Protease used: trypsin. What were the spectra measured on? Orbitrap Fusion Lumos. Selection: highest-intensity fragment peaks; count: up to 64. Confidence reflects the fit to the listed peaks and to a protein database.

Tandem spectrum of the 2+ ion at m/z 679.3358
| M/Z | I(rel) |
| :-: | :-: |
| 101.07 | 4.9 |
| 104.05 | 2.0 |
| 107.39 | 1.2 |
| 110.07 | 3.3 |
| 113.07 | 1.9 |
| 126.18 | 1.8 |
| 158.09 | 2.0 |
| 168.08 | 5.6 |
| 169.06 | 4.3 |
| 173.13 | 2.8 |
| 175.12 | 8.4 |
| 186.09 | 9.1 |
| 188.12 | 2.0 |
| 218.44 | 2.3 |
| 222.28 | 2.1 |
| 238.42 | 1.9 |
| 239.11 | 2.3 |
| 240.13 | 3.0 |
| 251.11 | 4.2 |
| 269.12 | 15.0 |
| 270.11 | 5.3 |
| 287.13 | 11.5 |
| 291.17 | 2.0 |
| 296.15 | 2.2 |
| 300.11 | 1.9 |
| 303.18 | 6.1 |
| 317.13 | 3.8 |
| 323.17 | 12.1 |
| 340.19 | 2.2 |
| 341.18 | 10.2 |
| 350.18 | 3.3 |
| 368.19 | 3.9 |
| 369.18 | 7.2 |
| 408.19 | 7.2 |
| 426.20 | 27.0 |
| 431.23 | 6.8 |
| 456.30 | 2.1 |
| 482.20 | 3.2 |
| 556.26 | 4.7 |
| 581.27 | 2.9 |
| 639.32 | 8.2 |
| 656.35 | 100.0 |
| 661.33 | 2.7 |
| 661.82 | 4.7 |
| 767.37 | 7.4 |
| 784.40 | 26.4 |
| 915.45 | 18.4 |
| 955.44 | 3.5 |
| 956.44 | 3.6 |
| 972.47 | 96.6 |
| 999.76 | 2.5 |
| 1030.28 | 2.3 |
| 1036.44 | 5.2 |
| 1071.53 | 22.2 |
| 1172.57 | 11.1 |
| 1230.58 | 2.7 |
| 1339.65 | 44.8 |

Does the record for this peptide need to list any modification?
No, there is none to report.

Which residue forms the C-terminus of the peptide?
Arginine, i.e. R.

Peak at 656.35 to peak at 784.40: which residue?
Gap 128.05: glutamine (Q), residue mass 128.06.

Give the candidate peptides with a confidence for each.
QGTVGMQPQQQR
Chance of being right: 99%

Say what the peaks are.
101.07 [a1] | 104.05 [M immonium] | 158.09 [a2] | 168.08 [b2-H2O] | 169.06 [b2-NH3] | 175.12 [y1] | 186.09 [b2] | 269.12 [b3-H2O] | 270.11 [b3-NH3] | 287.13 [b3] | 303.18 [y2] | 317.13 [internal GMQ] | 368.19 [b4-H2O] | 369.18 [b4-NH3] | 426.20 [b5-NH3] | 431.23 [y3] | 556.26 [b6-H2O] | 639.32 [y5-NH3] | 656.35 [y5] | 767.37 [y6-NH3] | 784.40 [y6] | 915.45 [y7] | 955.44 [y8-NH3] | 956.44 [y8-NH3 13C] | 972.47 [y8] | 1071.53 [y9] | 1172.57 [y10]